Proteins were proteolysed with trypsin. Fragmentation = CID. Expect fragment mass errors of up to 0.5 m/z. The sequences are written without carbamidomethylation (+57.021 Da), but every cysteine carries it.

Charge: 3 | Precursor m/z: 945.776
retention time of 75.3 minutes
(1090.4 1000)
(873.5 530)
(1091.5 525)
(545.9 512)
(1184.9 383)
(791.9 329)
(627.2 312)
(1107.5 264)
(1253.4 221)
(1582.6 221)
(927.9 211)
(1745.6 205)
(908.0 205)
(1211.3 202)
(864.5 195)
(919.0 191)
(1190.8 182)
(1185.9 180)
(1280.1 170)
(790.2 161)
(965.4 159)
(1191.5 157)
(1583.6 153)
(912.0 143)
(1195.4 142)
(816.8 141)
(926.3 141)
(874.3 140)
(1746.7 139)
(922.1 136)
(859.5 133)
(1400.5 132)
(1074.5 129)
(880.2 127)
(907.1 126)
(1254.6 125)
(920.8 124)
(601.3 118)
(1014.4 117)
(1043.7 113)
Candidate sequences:
1. LYTEDWEADKALFYPYNDSPELR - fairly high, 90%
Modifications: none | Formula: C131H183N29O42 | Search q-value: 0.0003 | Order taken from the database: T3-D5, E7-L12, Y16-D18, S19-R23
Ions assigned: {"y9²⁺": 545.9, "y5": 601.3, "y10²⁺": 627.2, "b6-H2O": 790.2, "b13²⁺": 791.9, "b14-H2O²⁺": 864.5, "b14²⁺": 873.5, "y22³⁺": 908.0, "b15²⁺": 922.1, "y17²⁺": 1014.4, "y9": 1090.4, "y9+i": 1091.5, "y18²⁺": 1107.5, "y10": 1253.4, "y21²⁺": 1280.1, "y11": 1400.5, "b13": 1582.6, "b13+i": 1583.6, "b14": 1745.6, "b14+i": 1746.7}